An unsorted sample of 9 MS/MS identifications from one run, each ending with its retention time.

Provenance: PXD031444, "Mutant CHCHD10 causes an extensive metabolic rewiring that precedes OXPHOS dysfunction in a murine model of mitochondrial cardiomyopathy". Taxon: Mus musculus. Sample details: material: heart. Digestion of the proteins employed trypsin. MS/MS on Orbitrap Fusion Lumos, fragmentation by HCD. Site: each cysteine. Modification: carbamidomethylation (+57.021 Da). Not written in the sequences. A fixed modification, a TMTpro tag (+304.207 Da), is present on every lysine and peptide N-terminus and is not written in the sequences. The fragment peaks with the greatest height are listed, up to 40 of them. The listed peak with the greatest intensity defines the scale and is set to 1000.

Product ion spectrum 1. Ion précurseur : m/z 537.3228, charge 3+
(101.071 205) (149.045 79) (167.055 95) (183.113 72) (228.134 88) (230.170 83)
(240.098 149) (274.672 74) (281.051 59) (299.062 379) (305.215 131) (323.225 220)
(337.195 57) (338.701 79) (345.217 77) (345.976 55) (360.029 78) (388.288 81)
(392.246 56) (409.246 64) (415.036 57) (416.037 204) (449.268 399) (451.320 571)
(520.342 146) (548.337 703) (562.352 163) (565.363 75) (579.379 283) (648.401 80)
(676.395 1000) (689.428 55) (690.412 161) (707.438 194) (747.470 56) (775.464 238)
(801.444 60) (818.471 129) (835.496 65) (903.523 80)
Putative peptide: SGVQVQQQK [almost certain]
Matched peaks:
451.320: y1
579.379: y2
707.438: y3
835.496: y4
392.246: b1
449.268: b2
548.337: b3
676.395: b4
775.464: b5
903.523: b6
562.352: y2-NH3
689.428: y3-H2O
690.412: y3-NH3
818.471: y4-NH3
520.342: a3
648.401: a4
747.470: a5
228.134: internal VQ
101.071: imm Q
305.215: whole tag
tR = 22.0 min

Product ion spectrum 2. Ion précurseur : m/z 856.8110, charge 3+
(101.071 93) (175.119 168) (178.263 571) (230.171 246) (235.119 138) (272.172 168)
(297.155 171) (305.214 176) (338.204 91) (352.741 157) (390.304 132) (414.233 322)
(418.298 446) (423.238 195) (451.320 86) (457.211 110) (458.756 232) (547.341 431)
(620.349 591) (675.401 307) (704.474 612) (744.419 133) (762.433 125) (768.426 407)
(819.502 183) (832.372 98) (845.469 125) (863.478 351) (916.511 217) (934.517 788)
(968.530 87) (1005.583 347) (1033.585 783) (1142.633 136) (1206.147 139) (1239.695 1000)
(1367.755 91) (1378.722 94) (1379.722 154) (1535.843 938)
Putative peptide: LEQSTAVPAQPHWDKPR [almost certain]
Matched peaks:
175.119: y1
272.172: y2
704.474: y3
352.741: y3++
819.502: y4
1005.583: y5
1142.633: y6
1239.695: y7
620.349: y7++
1367.755: y8
1535.843: y10
768.426: y10++
418.298: b1
547.341: b2
675.401: b3
762.433: b4
863.478: b5
934.517: b6
1033.585: b7
744.419: b4-H2O
845.469: b5-H2O
916.511: b6-H2O
390.304: a1
235.119: internal PH
297.155: internal PAQ
968.530: internal PHWDK
101.071: imm Q
305.214: whole tag
tR = 45.6 min

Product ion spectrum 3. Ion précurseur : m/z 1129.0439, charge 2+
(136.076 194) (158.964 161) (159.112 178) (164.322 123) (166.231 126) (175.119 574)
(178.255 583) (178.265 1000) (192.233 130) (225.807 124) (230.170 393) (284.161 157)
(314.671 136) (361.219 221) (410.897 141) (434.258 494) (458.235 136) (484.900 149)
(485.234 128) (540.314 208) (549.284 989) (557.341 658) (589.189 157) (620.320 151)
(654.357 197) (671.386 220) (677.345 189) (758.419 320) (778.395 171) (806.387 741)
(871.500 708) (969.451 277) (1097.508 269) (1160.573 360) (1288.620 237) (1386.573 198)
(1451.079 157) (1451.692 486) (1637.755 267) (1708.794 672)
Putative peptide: EDAGEYQCEISNPVSVR [almost certain]
Matched peaks:
175.119: y1
361.219: y3
557.341: y5
671.386: y6
758.419: y7
871.500: y8
1160.573: y10
1288.620: y11
1451.692: y12
1637.755: y14
1708.794: y15
434.258: b1
549.284: b2
620.320: b3
677.345: b4
806.387: b5
969.451: b6
1097.508: b7
1386.573: b9
540.314: y5-NH3
654.357: y6-NH3
778.395: a5
284.161: internal PVS
136.076: imm Y
tR = 47.6 min

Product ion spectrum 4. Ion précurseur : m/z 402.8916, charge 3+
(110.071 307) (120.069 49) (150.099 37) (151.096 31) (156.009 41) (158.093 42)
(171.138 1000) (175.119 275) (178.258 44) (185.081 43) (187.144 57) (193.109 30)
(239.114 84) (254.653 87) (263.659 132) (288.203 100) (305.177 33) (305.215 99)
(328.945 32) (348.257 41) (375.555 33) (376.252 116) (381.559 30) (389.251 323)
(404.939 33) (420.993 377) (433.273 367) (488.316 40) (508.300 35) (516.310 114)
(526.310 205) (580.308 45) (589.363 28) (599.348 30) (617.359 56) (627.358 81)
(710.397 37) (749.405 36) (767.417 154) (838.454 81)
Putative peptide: AGM[Oxidation]THTLR [almost certain]
Matched peaks:
175.119: y1
288.203: y2
389.251: y3
526.310: y4
263.659: y4++
627.358: y5
376.252: b1
433.273: b2
580.308: b3
158.093: y1-NH3
508.300: y4-H2O
254.653: y4-H2O++
305.177: y5-H2O++
710.397: y6-CH4SO
767.417: y7-CH4SO
516.310: b3-CH4SO
617.359: b4-CH4SO
348.257: a1
381.559: prec-CH4SO+++
239.114: internal TH
110.071: imm H
305.215: whole tag
tR = 10.3 min

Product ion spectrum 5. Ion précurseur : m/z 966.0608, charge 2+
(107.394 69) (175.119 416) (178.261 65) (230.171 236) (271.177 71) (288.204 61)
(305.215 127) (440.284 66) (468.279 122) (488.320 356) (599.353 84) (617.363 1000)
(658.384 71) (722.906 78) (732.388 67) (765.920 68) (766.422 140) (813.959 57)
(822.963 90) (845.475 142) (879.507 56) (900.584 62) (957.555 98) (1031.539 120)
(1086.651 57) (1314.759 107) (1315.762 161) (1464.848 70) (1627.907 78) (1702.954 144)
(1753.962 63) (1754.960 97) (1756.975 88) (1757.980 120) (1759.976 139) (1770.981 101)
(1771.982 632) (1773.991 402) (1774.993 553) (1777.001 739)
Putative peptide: YKGELDESLLR [almost certain]
Matched peaks:
175.119: y1
288.204: y2
488.320: y4
617.363: y5
732.388: y6
845.475: y7
1031.539: y9
468.279: b1
900.584: b2
1086.651: b4
1314.759: b6
765.920: b8++
271.177: y2-NH3
599.353: y5-H2O
440.284: a1
957.555: prec-NH3++
305.215: whole tag
1315.762: b6 isotope
tR = 57.2 min

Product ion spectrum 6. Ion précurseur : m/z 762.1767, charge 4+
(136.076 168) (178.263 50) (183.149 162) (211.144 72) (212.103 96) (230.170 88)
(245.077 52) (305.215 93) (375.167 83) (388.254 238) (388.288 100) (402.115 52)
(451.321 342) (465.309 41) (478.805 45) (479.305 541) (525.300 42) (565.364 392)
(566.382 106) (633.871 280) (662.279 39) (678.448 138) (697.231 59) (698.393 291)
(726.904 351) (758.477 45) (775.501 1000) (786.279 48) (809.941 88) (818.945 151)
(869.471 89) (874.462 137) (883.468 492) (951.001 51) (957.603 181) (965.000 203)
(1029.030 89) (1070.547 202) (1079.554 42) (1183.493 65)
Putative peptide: GYKPPDEGPSEYQTIPLNK [almost certain]
Matched peaks:
451.321: y1
565.364: y2
678.448: y3
775.501: y4
388.254: y4++
525.300: b2
957.603: b3
479.305: b3++
633.871: b6++
698.393: b7++
726.904: b8++
818.945: b10++
883.468: b11++
965.000: b12++
1029.030: b13++
1079.554: b14++
758.477: y4-NH3
809.941: b10-H2O++
874.462: b11-H2O++
1070.547: b14-H2O++
183.149: internal IP-CO
211.144: internal IP
245.077: internal DE
136.076: imm Y
305.215: whole tag
tR = 58.3 min

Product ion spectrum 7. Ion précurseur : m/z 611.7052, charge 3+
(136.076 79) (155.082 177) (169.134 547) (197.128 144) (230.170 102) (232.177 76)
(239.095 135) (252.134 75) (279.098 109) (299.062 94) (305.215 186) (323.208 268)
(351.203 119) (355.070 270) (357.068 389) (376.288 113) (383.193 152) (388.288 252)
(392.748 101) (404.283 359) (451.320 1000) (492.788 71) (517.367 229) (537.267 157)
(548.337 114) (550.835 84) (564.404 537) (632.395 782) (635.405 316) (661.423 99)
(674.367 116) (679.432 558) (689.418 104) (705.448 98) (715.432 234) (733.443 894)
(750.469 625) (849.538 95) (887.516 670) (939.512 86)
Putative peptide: VLDTPGPVADLK [almost certain]
Matched peaks:
451.320: y1
564.404: y2
679.432: y3
750.469: y4
849.538: y5
550.835: y8++
404.283: b1
517.367: b2
632.395: b3
733.443: b4
887.516: b6
661.423: y3-H2O
715.432: b4-H2O
376.288: a1
705.448: a4
155.082: internal PG
169.134: internal PV-CO
197.128: internal PV
252.134: internal PGP
351.203: internal PGPV
383.193: internal PVAD
537.267: internal PGPVAD
305.215: whole tag
tR = 70.8 min

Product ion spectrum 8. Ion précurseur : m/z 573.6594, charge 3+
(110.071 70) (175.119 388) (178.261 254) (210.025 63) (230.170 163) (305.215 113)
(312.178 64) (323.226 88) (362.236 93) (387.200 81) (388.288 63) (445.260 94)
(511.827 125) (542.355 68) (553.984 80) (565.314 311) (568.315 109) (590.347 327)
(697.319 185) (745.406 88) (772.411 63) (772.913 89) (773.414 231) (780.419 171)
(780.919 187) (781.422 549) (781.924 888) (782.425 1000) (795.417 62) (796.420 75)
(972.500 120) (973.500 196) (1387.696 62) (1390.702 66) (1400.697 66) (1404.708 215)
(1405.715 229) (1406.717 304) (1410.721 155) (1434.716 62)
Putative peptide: GIDKPQCHR [almost certain]
Matched peaks:
175.119: y1
312.178: y2
697.319: y5
565.314: y6++
362.236: b1
590.347: b3
511.827: b4++
110.071: imm H
305.215: whole tag
tR = 16.4 min

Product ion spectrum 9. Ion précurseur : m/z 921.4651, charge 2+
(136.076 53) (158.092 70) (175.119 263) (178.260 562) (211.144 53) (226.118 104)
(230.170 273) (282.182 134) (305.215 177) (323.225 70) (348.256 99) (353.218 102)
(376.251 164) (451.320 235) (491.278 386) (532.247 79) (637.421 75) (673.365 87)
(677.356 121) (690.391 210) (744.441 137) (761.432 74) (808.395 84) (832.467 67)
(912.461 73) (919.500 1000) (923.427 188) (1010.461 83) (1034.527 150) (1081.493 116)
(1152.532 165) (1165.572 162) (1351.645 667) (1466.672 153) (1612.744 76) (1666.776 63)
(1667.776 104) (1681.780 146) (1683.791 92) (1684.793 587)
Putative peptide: ADWMDSAAPLAAYR [almost certain]
Matched peaks:
175.119: y1
690.391: y6
761.432: y7
832.467: y8
919.500: y9
1034.527: y10
1165.572: y11
1351.645: y12
1466.672: y13
376.251: b1
491.278: b2
677.356: b3
808.395: b4
923.427: b5
1010.461: b6
1081.493: b7
1152.532: b8
158.092: y1-NH3
673.365: y6-NH3
348.256: a1
912.461: prec-H2O++
211.144: internal PL
282.182: internal APL
353.218: internal AAPL
136.076: imm Y
305.215: whole tag
tR = 74.9 min